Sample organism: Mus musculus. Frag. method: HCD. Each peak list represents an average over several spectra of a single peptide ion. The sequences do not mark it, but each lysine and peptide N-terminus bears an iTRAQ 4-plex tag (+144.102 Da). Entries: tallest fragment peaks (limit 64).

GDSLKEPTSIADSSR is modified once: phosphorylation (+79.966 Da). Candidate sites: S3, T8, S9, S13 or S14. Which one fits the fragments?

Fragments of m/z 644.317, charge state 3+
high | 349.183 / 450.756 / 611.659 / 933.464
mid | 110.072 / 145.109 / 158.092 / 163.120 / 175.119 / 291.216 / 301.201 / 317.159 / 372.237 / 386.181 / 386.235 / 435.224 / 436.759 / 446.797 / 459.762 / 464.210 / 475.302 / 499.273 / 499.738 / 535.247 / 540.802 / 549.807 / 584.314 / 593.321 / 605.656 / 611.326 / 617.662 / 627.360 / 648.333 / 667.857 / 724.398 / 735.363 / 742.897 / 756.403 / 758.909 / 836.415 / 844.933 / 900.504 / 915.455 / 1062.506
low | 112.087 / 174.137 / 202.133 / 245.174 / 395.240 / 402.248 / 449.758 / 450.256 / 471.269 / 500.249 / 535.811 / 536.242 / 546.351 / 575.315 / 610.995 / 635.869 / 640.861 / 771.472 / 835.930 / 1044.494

Localized to S3: GDS[+79.9663]LKEPTSIADSSR. It is S3, and not T8, that fits y8+ at 836.415, y9+ at 933.464 and y10+ at 1062.506. The modification must be on S3, not on S9, to fit y7+ at 735.363, y8+ at 836.415 and y9+ at 933.464. The observation of y3+ at 349.183, y7+ at 735.363 and y9+ at 933.464 is consistent with S3 and inconsistent with S13.

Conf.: 99%
Marked peaks: 112.09: imm R-NH3, 145.11: intact tag, 158.09: y1-NH3+, 174.14: a1+, 175.12: y1+, 202.13: b1+, 317.16: b2+, 349.18: y3+, 386.18: b3-H3PO4+, 386.24: b5-H3PO4++, 402.25: internal-KE, 435.22: b5++, 450.76: b6-H3PO4++, 464.21: y4+, 535.25: y5+, 536.24: y5+ M+1, 549.81: b8-H3PO4++, 593.32: b9-H3PO4++, 611.66: p-H3PO4+++, 648.33: y6+, 667.86: y11++, 724.40: y12++, 735.36: y7+, 742.90: b12-H3PO4++, 758.91: y13-H3PO4++, 836.42: y8+, 900.50: b6-H3PO4+, 915.46: y9-H2O+, 933.46: y9+, 1044.49: y10-H2O+, 1062.51: y10+